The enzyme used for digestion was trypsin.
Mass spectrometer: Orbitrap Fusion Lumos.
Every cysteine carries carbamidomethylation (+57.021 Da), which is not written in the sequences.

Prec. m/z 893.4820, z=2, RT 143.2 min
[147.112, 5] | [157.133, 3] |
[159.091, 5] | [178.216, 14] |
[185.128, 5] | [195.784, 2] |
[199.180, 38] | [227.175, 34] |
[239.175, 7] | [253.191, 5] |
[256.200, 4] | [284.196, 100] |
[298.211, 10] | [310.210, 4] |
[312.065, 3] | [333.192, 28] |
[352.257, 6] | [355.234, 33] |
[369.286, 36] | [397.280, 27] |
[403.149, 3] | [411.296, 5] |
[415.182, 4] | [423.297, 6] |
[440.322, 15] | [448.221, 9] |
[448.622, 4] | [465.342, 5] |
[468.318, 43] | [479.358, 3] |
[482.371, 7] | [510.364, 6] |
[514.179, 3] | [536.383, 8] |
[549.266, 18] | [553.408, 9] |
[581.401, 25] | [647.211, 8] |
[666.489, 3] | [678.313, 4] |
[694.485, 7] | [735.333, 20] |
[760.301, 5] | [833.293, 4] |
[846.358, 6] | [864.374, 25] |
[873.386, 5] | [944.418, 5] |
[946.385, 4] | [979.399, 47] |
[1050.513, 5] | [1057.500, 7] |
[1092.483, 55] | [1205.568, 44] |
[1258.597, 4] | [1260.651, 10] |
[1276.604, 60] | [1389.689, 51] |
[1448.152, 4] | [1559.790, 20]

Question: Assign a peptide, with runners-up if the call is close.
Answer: ILGILALIDEGETDWK
Est. probability: 0.99

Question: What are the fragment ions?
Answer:
y1: 147.112
y2: 333.192
y3: 448.221
y4: 549.266
y5: 678.313
y6: 735.333
y7: 864.374
y8: 979.399
y9: 1092.483
y10: 1205.568
y11: 1276.604
y12: 1389.689
y14: 1559.790
b2: 227.175
b3: 284.196
b4: 397.280
b5: 510.364
b6: 581.401
b7: 694.485
y7-H2O: 846.358
y11-H2O: 1258.597
a2: 199.180
a3: 256.200
a4: 369.286
a5: 482.371
a6: 553.408
a7: 666.489
int LA-CO: 157.133
int LA: 185.128
int ILA: 298.211
int GILA: 355.234
int GETD: 403.149
int ILAL: 411.296
int IDEG: 415.182
immonium W: 159.091